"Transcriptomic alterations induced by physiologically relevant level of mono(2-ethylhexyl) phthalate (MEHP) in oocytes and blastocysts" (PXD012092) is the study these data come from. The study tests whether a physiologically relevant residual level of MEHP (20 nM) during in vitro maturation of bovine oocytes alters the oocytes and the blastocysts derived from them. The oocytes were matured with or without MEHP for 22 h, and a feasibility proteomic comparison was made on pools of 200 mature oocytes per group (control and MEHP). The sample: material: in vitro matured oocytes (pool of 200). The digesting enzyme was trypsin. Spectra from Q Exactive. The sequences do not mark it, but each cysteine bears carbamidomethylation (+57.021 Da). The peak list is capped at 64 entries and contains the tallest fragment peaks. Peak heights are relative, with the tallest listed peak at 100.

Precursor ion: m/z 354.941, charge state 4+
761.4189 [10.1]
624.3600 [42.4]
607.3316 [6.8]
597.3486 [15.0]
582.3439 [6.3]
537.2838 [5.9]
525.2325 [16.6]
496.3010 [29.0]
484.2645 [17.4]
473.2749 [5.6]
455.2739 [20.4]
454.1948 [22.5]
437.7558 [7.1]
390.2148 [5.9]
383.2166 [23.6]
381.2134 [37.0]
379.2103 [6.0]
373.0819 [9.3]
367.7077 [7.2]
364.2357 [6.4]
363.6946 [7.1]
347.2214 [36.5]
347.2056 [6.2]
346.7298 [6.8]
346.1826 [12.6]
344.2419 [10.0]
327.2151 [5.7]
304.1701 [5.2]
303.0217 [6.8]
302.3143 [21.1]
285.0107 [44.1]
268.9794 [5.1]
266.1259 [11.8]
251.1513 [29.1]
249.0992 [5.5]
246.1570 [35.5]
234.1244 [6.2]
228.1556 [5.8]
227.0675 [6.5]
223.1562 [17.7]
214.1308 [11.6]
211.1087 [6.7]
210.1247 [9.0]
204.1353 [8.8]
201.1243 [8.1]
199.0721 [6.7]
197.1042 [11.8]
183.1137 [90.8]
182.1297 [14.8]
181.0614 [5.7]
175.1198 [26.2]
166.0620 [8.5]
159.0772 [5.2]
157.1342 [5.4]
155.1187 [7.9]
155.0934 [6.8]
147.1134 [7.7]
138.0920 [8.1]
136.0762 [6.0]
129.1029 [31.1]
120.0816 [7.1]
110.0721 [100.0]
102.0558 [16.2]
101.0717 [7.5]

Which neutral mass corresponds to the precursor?
In daltons, 1415.735, from (m/z − 1.00728) × 4.

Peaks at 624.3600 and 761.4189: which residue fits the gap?
The observed gap, 137.0589, agrees with the residue mass of histidine (H), 137.0589.

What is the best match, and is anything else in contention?
1. QVEDALHQLHAR (high)

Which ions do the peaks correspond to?
- imm(H), 110.07
- y5, 624.36
- y6(2+), 381.21
- y2, 246.16
- y4, 496.30
- y1, 175.12
- y3, 383.22
- b4-H2O, 454.19
- b5-H2O, 525.23
- imm(E), 102.06
- y6, 761.42
- b2-H2O, 210.12
- a1, 101.07
- y7(2+), 437.76
- y5-NH3, 607.33
- b2-NH3, 211.11
- internal-LHQ, 379.21
- y8(2+), 473.27
- y5-NH3(2+), 304.17

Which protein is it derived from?
26S proteasome non-ATPase regulatory subunit 9 (PSMD9, Q3SZ19), residues 92 to 103.

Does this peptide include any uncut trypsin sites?
None were missed.